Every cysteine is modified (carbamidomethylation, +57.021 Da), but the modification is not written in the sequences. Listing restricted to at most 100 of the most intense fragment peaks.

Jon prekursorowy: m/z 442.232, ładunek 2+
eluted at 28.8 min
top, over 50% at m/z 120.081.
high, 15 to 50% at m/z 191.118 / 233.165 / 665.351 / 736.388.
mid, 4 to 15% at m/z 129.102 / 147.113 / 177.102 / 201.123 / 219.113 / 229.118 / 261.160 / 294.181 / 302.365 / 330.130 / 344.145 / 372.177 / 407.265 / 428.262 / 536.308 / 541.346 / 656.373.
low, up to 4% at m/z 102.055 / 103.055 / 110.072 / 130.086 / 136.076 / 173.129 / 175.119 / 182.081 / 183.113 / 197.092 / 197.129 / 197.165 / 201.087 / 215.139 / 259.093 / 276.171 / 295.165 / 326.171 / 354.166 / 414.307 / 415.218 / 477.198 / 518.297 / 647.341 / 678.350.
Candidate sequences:
#1 FAEEIFK, very strong
Modified residues: none; Chemical formula: C43H62N8O12; Explained intensity: 76%; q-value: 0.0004; Order taken from the database: none
Explained peaks:
m/z 147.113: y1
m/z 294.181: y2
m/z 407.265: y3
m/z 536.308: y4
m/z 665.351: y5
m/z 736.388: y6
m/z 219.113: b2
m/z 477.198: b4
m/z 129.102: y1-H2O
m/z 130.086: y1-NH3
m/z 276.171: y2-H2O
m/z 518.297: y4-H2O
m/z 647.341: y5-H2O
m/z 191.118: a2
m/z 201.087: internal-AE
m/z 233.165: internal-IF-CO
m/z 259.093: internal-EE
m/z 261.160: internal-IF
m/z 330.130: internal-AEE
m/z 354.166: internal-EEI-H2O
m/z 372.177: internal-EEI
m/z 102.055: immonium E
m/z 120.081: immonium F

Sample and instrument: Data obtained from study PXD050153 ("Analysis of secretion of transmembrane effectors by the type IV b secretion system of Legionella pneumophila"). This sample is of Legionella pneumophila origin. The proteins were cleaved with trypsin. Instrument and fragmentation method: Q Exactive, HCD.